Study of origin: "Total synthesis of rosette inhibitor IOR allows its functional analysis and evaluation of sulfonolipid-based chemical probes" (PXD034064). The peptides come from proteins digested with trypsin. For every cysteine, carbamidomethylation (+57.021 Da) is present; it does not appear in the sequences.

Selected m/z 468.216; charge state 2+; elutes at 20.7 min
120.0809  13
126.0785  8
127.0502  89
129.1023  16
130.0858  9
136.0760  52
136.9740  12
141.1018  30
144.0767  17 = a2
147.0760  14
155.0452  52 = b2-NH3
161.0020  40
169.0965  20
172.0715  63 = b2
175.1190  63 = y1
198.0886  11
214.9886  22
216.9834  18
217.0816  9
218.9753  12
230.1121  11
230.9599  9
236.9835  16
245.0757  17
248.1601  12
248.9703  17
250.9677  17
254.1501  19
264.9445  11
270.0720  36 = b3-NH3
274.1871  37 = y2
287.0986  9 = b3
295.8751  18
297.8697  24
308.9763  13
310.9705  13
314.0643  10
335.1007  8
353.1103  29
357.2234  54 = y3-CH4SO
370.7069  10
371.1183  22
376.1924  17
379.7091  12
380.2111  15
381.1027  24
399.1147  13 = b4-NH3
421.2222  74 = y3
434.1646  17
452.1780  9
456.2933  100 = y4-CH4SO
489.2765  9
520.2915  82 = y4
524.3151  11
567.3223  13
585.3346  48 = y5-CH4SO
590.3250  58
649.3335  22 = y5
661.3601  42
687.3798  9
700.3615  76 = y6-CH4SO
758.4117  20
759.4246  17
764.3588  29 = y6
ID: GNDEVM(ox)VR [99%]
Mods: oxidation on M6 | Chemical formula: C36H62N12O15S | Calculated mass: 934.4178 Da | Share of listed intensity explained: 46% | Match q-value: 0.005 | Order not shown by the fragments: G1-N2